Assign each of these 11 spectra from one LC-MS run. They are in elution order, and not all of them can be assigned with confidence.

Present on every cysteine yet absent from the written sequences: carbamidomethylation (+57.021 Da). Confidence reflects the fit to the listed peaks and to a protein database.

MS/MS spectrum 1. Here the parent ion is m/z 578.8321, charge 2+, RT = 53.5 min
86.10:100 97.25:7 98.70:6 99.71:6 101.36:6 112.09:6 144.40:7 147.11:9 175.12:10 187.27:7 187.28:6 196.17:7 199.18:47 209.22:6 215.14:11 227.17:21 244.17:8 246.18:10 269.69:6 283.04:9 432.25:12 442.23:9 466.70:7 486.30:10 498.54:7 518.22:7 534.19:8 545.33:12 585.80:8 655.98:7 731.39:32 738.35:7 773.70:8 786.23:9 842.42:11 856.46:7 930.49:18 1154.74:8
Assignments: 147.11 is y1+, 246.18 is y2+, 432.25 is y4+, 545.33 is y5+, 731.39 is y7+, 930.49 is y9+, 227.17 is b2+, 842.42 is y8-NH3+, 199.18 is a2+, 86.10 is L/I immonium
Proposed peptide: LLAQGEIGEVK
ID confidence: almost certain, 99%
Modified residues: none
Molecular formula: C51H89N13O17
Theoretical neutral mass: 1155.6499 Da
Precursor mass error: -0.3 ppm
Matched intensity: 56%
Precursor neutral mass: 1155.650 Da

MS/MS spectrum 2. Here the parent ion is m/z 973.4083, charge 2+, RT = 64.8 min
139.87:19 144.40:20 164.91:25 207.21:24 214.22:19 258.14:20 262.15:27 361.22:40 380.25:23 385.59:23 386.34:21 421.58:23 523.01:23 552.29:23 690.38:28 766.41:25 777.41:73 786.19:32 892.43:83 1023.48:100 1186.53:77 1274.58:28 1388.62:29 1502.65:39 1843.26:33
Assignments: 262.15 is y2+, 361.22 is y3+, 690.38 is y6+, 777.41 is y7+, 892.43 is y8+, 1023.48 is y9+, 1186.53 is y10+, 1502.65 is y13+
Proposed peptide: ADQEDNSYMDSSEIVSR
ID confidence: almost certain, 99%
Modified residues: none
Molecular formula: C77H120N22O35S
Theoretical neutral mass: 1944.8007 Da
Precursor mass error: +0.7 ppm
Matched intensity: 53%
Precursor neutral mass: 1944.802 Da

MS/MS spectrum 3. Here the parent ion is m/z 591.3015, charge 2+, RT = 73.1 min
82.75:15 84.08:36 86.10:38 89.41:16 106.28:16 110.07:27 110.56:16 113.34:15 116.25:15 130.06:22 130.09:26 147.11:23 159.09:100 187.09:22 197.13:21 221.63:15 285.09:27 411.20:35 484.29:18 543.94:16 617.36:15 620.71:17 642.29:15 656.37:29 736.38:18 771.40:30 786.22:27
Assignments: 147.11 is y1+, 484.29 is y4+, 656.37 is y6+, 771.40 is y7+, 411.20 is b3+, 130.09 is y1-NH3+, 197.13 is a2+, 84.08 is K-NH3 immonium, 86.10 is L/I immonium, 110.07 is H immonium, 159.09 is W immonium
Proposed peptide: [Gln->pyro-Glu]-QLWDTAHTVK
ID confidence: highly likely, 90%
Modified residues: cyclisation to pyroglutamate on the N-terminus
Molecular formula: C54H80N14O16
Theoretical neutral mass: 1180.5877 Da
Precursor mass error: +0.7 ppm
Matched intensity: 57%
Precursor neutral mass: 1180.588 Da

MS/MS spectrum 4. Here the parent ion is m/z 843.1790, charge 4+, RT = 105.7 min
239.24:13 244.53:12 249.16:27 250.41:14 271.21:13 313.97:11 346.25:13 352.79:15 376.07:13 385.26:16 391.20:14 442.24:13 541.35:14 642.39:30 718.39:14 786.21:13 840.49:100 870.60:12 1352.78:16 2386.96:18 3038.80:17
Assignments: 385.26 is y3+, 541.35 is y5+, 642.39 is y6+, 840.49 is y8+, 391.20 is b3+, 249.16 is a2+
Proposed peptide: YINAVDGLSPNKEEHETYLDLQPTTGVPIR
ID confidence: about even, 60%
Precursor neutral mass: 3368.687 Da

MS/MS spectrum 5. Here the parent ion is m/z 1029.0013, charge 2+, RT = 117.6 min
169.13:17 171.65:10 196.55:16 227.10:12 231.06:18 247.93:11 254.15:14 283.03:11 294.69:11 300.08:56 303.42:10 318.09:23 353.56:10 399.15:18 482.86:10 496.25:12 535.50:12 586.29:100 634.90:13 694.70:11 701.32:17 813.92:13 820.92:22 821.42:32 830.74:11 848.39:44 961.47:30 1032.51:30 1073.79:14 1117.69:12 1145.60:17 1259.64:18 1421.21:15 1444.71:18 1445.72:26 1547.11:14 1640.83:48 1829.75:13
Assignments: 586.29 is y5+, 701.32 is y6+, 848.39 is y7+, 961.47 is y8+, 1032.51 is y9+, 1145.60 is y10+, 1259.64 is y11+, 1444.71 is y13+, 1640.83 is y15+, 820.92 is y15++, 231.06 is b2+, 318.09 is b3+, 300.08 is b3-H2O+, 399.15 is b4-H2O+, 227.10 is int(PE), 254.15 is int(PVG), 496.25 is int(PVGQN), 821.42 is y15++ 13C, 1445.72 is y13+ 13C
Proposed peptide: DDSVPVGQNLAIFDGPEQR
ID confidence: almost certain, 99%
Modified residues: none
Molecular formula: C88H137N25O32
Theoretical neutral mass: 2055.9861 Da
Precursor mass error: +0.9 ppm
Matched intensity: 70%
Precursor neutral mass: 2055.988 Da

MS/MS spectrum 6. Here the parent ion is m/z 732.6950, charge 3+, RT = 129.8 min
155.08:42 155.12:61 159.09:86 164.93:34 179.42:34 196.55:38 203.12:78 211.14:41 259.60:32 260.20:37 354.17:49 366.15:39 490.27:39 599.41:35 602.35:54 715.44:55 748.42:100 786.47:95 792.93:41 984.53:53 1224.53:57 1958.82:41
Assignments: 260.20 is y2+, 602.35 is y5+, 715.44 is y6+, 786.47 is y7+, 155.08 is b2+, 1224.53 is b11+, 159.09 is W immonium
Proposed peptide: GPAAERDYSNYWAIINDLK
ID confidence: highly likely, 90%
Modified residues: none
Molecular formula: C99H146N26O31
Theoretical neutral mass: 2195.0647 Da
Precursor mass error: -0.7 ppm
Matched intensity: 37%
Precursor neutral mass: 2195.063 Da

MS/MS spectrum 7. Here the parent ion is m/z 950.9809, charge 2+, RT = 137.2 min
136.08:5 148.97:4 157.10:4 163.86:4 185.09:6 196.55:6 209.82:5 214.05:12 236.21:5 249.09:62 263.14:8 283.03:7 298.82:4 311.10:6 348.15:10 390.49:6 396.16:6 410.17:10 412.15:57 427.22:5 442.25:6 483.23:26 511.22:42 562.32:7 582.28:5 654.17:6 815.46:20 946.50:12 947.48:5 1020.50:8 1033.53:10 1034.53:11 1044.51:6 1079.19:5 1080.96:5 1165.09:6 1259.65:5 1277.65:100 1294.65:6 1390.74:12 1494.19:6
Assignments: 562.32 is y6+, 815.46 is y9+, 946.50 is y10+, 1033.53 is y11+, 1277.65 is y13+, 1390.74 is y14+, 249.09 is b2+, 412.15 is b3+, 511.22 is b4+, 1259.65 is y13-H2O+, 185.09 is b2-CH4SO+, 348.15 is b3-CH4SO+, 483.23 is a4+, 157.10 is int(VG), 263.14 is int(YV), 311.10 is int(M[Oxidation]Y), 410.17 is int(M[Oxidation]YV), 136.08 is Y immonium, 1034.53 is y11+ 13C
Proposed peptide: TM[Oxidation]YVIPFSMGPVGSALSK
ID confidence: highly likely, 90%
Modified residues: oxidation on M2
Molecular formula: C86H137N19O25S2
Theoretical neutral mass: 1899.9474 Da
Precursor mass error: -0.1 ppm
Matched intensity: 76%
Precursor neutral mass: 1899.947 Da

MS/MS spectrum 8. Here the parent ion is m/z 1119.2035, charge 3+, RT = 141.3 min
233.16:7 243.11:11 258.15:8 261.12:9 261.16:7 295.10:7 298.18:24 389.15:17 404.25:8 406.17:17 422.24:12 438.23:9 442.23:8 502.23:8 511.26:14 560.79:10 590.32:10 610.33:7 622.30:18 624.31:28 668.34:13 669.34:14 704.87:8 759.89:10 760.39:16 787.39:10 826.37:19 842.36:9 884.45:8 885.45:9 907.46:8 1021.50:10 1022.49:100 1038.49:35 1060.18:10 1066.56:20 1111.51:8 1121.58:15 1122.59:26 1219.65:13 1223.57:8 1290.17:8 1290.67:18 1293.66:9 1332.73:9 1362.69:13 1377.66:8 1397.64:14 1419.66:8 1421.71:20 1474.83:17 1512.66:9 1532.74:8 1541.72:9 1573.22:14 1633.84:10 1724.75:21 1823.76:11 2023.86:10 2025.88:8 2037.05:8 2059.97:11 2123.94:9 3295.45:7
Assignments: 438.23 is y3+, 624.31 is y4+, 826.37 is y6+, 1022.49 is y8+, 1397.64 is y11+, 1512.66 is y12+, 1724.75 is y14+, 2023.86 is y17+, 1111.51 is y19++, 1573.22 is y28++, 422.24 is b5+, 1332.73 is b13+, 258.15 is y2-NH3+, 389.15 is int(SDW)
Proposed peptide: LPPGGLSFIDHVVGNQPDDEM[Oxidation]VPVSDWYQK
ID confidence: highly likely, 90%
Modified residues: oxidation on M21
Molecular formula: C151H223N37O48S
Theoretical neutral mass: 3354.5867 Da
Precursor mass error: +0.6 ppm
Matched intensity: 32%
Precursor neutral mass: 3354.589 Da

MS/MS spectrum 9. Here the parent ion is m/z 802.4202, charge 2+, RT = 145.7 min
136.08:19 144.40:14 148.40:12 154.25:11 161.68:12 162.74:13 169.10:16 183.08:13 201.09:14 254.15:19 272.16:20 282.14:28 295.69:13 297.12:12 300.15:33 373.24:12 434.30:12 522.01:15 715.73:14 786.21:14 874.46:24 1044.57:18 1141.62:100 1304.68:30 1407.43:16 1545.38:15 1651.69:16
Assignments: 874.46 is y8+, 1044.57 is y10+, 1141.62 is y11+, 1304.68 is y12+, 201.09 is b2+, 300.15 is b3+, 183.08 is b2-H2O+, 282.14 is b3-H2O+, 272.16 is a3+, 169.10 is int(PA), 136.08 is Y immonium
Proposed peptide: [Acetyl]-ASVYPAVSELVAEAR
ID confidence: highly likely, 90%
Modified residues: acetylation on the N-terminus
Molecular formula: C71H114N18O24
Theoretical neutral mass: 1602.8253 Da
Precursor mass error: +0.3 ppm
Matched intensity: 59%
Precursor neutral mass: 1602.826 Da

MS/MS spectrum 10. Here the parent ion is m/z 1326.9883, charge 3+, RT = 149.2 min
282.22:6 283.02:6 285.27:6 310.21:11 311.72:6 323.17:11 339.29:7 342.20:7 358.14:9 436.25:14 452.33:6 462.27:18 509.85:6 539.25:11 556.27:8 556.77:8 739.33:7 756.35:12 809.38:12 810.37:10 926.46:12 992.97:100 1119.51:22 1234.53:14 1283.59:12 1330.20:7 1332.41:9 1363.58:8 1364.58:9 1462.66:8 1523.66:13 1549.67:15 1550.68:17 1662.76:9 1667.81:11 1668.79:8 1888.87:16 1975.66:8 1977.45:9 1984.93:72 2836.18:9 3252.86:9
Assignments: 462.27 is y4+, 809.38 is y7+, 1119.51 is y9+, 1234.53 is y10+, 1363.58 is y11+, 1462.66 is y12+, 1549.67 is y13+, 1662.76 is y14+, 1984.93 is y17+, 992.97 is y17++, 556.27 is b5+, 756.35 is b7+, 926.46 is b9+, 1283.59 is b12+, 539.25 is b5-NH3+, 739.33 is b7-NH3+, 810.37 is b8-NH3+, 1667.81 is b16-H2O+, 1668.79 is b16-NH3+, 310.21 is int(PLV), 323.17 is int(PPQ), 358.14 is int(NQD), 436.25 is int(PPQL), 1364.58 is y11+ 13C, 1550.68 is y13+ 13C
Proposed peptide: QANELAEAVNQDLFAAPLVPPQLSVEDFYMTDSISR
ID confidence: highly likely, 90%
Modified residues: none
Molecular formula: C176H272N44O59S
Theoretical neutral mass: 3977.9357 Da
Precursor mass error: +1.9 ppm
Matched intensity: 76%
Precursor neutral mass: 3977.943 Da

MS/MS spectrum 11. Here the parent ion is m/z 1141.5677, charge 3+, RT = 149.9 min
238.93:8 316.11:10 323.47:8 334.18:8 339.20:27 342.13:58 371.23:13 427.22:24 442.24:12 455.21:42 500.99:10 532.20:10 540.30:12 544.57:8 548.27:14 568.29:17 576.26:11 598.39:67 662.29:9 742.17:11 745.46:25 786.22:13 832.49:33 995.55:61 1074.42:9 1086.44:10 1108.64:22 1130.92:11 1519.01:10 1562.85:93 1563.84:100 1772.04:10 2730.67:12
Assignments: 598.39 is y5+, 745.46 is y6+, 832.49 is y7+, 995.55 is y8+, 1108.64 is y9+, 1562.85 is y13+, 316.11 is b3+, 576.26 is b5+, 371.23 is y3-NH3+, 548.27 is a5+, 334.18 is int(VYA), 339.20 is int(PIQ), 342.13 is int(PED), 455.21 is int(IPED), 568.29 is int(PEDLI), 1563.84 is y13+ 13C
Proposed peptide: EGEFISMGVYAAGNTYGIPEDLIYSFPIQIK
ID confidence: highly likely, 90%
Modified residues: none
Molecular formula: C159H236N34O48S
Theoretical neutral mass: 3421.6792 Da
Precursor mass error: +0.6 ppm
Matched intensity: 76%
Precursor neutral mass: 3421.681 Da

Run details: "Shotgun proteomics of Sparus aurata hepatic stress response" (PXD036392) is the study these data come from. The sample under study is from Sparus aurata. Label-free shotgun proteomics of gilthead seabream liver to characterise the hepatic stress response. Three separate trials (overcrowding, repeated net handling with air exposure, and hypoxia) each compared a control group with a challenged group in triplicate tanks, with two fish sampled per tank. Proteins were subjected to digestion with trypsin. What were the spectra measured on? Q Exactive.